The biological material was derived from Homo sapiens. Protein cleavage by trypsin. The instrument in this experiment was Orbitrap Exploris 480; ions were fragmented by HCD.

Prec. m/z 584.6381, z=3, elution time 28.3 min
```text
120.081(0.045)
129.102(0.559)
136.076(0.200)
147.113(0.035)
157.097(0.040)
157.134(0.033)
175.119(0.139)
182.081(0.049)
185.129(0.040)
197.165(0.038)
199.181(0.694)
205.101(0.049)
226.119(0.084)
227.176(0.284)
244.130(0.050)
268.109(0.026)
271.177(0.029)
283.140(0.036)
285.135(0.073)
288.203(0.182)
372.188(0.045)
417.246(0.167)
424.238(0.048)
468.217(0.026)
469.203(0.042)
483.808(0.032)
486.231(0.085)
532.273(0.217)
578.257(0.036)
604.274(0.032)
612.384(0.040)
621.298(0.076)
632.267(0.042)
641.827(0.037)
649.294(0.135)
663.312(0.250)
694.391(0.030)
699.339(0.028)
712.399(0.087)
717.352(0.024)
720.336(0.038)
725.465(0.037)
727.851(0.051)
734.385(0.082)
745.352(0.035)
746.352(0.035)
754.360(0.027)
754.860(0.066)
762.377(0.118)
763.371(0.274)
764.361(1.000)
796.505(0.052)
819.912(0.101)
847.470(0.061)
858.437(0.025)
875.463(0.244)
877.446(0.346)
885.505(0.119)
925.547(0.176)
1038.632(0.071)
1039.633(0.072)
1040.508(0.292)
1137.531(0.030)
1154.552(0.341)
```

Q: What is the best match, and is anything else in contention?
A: ILAGDKNYITMDELR (0.99)

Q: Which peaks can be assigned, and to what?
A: immonium Y = 136.076, internal LA-CO = 157.134, y1 = 175.119, internal LA = 185.129, a2 = 199.181, b2 = 227.176, internal DK = 244.130, y2-NH3 = 271.177, y2 = 288.203, internal AGDK = 372.188, y3 = 417.246, y4 = 532.273, y10++ = 641.827, y5 = 663.312, b7-H2O = 694.391, y11++ = 699.339, b7 = 712.399, y12++ = 727.851, y6-H2O = 746.352, y13-H2O++ = 754.360, y13-NH3++ = 754.860, y13++ = 763.371, y6 = 764.361, y14++ = 819.912, a8 = 847.470, b8-NH3 = 858.437, b8 = 875.463, y7 = 877.446, y8 = 1040.508, y9-NH3 = 1137.531, y9 = 1154.552
Probably mixed in: KIEALLNLPR/2 at m/z 583.87, with y5 = 612.384, y6 = 725.465, y7 = 796.505, y8 = 925.547, y9 = 1038.632